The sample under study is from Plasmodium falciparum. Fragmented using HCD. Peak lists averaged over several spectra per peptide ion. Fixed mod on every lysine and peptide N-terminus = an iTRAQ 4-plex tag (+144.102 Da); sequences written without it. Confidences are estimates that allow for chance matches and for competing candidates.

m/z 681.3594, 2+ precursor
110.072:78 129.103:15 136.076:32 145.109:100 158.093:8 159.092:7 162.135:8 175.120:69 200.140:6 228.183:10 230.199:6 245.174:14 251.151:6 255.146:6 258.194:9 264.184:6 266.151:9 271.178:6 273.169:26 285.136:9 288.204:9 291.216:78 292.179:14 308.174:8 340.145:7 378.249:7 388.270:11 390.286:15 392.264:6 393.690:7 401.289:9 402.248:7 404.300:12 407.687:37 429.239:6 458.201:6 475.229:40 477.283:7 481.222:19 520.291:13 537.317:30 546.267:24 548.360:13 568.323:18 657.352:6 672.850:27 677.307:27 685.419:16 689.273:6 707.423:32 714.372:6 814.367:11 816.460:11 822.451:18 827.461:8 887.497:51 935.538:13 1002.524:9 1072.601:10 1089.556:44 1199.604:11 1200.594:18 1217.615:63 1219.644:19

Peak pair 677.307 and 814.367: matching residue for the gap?
The spacing of 137.060 matches histidine (H), whose residue mass is 137.059.

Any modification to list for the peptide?
No.

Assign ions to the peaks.
175.120 y_1+ +R; 288.204 y_2+ +L; 401.289 y_3+ +L; 548.360 y_4+ +F; 685.419 y_5+ +H; 816.460 y_6+ +M; 887.497 y_7+ +A; 1002.524 y_8+ +D; 1089.556 y_9+ +S; 273.169 b_1+ +Q; 475.229 b_3+ +SD; 546.267 b_4+ +A; 677.307 b_5+ +M; 814.367 b_6+ +H; 407.687 b_6++; 481.222 b_7++ +F; 158.093 y_1-NH3+; 271.178 y_2-NH3+; 458.201 b_3-NH3+; 245.174 a_1+; 672.850 parent-NH3++; 285.136 HF internal; 340.145 AMH internal; 110.072 imm. H; 145.109 whole tag

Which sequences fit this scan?
QSDAMHFLLR
Confidence in the match: 0.99

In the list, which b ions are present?
b1, b3, b4, b5, b6 and b7.

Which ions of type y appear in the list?
y1, y2, y3, y4, y5, y6, y7, y8 and y9.

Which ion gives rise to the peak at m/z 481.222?
Identity of m/z 481.222: b_7++ - the first 7 residues (QSDAMHF), charge 2+.